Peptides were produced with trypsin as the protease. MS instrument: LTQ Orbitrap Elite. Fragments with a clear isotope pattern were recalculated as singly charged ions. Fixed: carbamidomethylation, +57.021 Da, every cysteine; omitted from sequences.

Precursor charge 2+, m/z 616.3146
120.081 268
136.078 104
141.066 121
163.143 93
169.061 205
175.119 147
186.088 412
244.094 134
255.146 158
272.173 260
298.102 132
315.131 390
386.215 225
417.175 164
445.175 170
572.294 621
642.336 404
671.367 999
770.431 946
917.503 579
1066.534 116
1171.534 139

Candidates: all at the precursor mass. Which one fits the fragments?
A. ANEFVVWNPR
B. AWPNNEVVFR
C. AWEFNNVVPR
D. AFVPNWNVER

Answer: A

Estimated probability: 0.99
Fragment assignments: 671.367 [y5] | 770.431 [y6] | 572.294 [y4] | 917.503 [y7] | 186.088 [b2] | 315.131 [b3] | 120.081 [imm(F)] | 272.173 [y2] | 386.215 [y3] | 169.061 [b2-NH3] | 445.175 [b4-NH3] | 255.146 [y2-NH3] | 175.119 [y1] | 244.094 [int NE] | 298.102 [b3-NH3]